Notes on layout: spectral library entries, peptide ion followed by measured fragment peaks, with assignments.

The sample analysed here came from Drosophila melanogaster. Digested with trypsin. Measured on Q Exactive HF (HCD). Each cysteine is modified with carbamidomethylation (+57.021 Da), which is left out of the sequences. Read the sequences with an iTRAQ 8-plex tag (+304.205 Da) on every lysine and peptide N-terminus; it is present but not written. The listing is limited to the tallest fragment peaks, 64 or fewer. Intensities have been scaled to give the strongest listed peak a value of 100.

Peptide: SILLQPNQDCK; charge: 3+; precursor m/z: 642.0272
101.0705: 34 "Imm-Q"
102.0546: 15
110.0705: 9
112.0500: 5
129.1013: 5
136.0608: 11
136.0748: 5
139.0853: 14
141.0917: 9
141.1014: 14
143.0995: 33
145.0991: 7
145.1081: 28
147.1068: 22
155.0807: 4
158.0801: 13
159.1024: 9
160.0869: 16
161.1093: 20
162.0930: 21
163.0966: 31
163.1098: 11
165.1164: 12
166.1003: 47
167.0802: 4
174.6307: 4
175.1179: 16
187.0896: 5
187.1062: 100
201.1226: 4
201.1814: 59
203.1817: 18
205.1880: 13
212.1014: 22
214.1045: 4
219.1919: 43
221.1923: 20
223.1984: 6
226.1169: 39
229.1146: 21
305.2072: 20 "tag ion"
311.1218: 12
340.1594: 9 "int QPN"
374.2288: 16
392.2381: 28 "b1"
412.2187: 4
420.2320: 5
426.1468: 33
451.3125: 37 "y1"
455.1844: 5 "int PNQD"
459.1699: 11
474.2189: 5
487.3102: 12 "b2-H2O"
505.3210: 40 "b2"
548.3607: 9
579.3700: 5
590.4070: 4 "a3"
611.3420: 18 "y2"
618.4047: 50 "b3"
726.3664: 9 "y3"
731.4913: 21 "b4"
837.4026: 4 "y4-NH3"
947.4302: 5
1065.5223: 5 "y6"
Confidence in the match: very high

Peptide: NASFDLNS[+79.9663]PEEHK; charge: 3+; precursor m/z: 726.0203
101.0702: 25
102.0545: 16 "Imm-E"
110.0706: 74 "Imm-H"
112.0857: 8
126.0542: 17
128.0607: 6
129.1011: 6
130.0677: 33
136.0605: 8
136.0743: 19
139.0850: 27
141.0917: 31
141.1011: 23
143.0992: 63
145.0982: 7
145.1085: 40
147.1069: 41
148.0782: 7
149.1150: 15
152.0552: 6
157.0959: 16
159.0749: 6
160.0861: 8
161.1089: 36
162.0927: 15
163.0965: 30
163.1094: 15
165.1160: 23
166.1002: 40
167.0801: 18
175.1177: 28
187.0714: 5
195.0755: 7
201.1814: 100
203.1822: 38
205.1883: 19
215.1184: 6
219.1917: 77
221.1926: 25
223.1983: 15
226.1167: 7
227.1013: 6
249.0974: 6
255.1055: 5
263.1011: 5
296.1208: 14
305.2059: 38
348.2502: 38
376.2433: 17
419.2464: 29 "b1"
450.3068: 6
451.3118: 91 "y1"
461.2982: 17
472.2554: 9 "y5^2"
490.2863: 16 "b2"
548.3650: 35
559.3030: 8 "b3-H2O"
577.3176: 6 "b3"
588.3691: 23 "y2"
839.4116: 37 "b5"
943.5071: 6 "y5"
952.4948: 7 "b6"
1066.5339: 7 "b7"
1117.5325: 6
Confidence in the match: very high

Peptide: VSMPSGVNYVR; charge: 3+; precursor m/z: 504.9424
100.0464: 5
100.1116: 6
101.0700: 7
102.0540: 19
103.0381: 52
103.0751: 6
104.0519: 41 "Imm-M"
110.0702: 25
112.0858: 10 "Imm-R-NH3"
121.3845: 5
127.0739: 29
129.0998: 6
131.0685: 6
133.0844: 89
136.0603: 5
136.0739: 32 "Imm-Y"
139.0851: 10
141.0536: 6
141.0908: 6
141.1007: 10
143.0977: 34
145.0980: 7
145.1082: 13
147.0634: 7
147.1065: 9
149.1148: 7
157.0839: 6
157.0955: 20
158.0790: 16
158.0905: 7 "y1-NH3"
159.1020: 6
160.0859: 23
161.0778: 5
161.1089: 22
162.0924: 41
163.1082: 9
165.0525: 19
166.0997: 100
167.0530: 25
175.1172: 49 "y1"
177.1109: 18
187.0882: 9
191.0886: 7
201.1809: 51
203.1807: 8
219.1899: 30
221.1912: 8
237.0734: 6
264.8124: 5
299.0571: 18
301.0575: 6
305.2058: 25 "tag ion"
404.2746: 35 "b1"
418.2891: 8
418.9909: 42
451.3100: 36
473.2944: 34 "b2-H2O"
491.3028: 28 "b2"
551.2865: 6 "y4"
604.3249: 6
707.3699: 6 "y6"
794.4022: 20 "y7"
796.3962: 6
891.4561: 9 "y8"
Confidence in the match: very high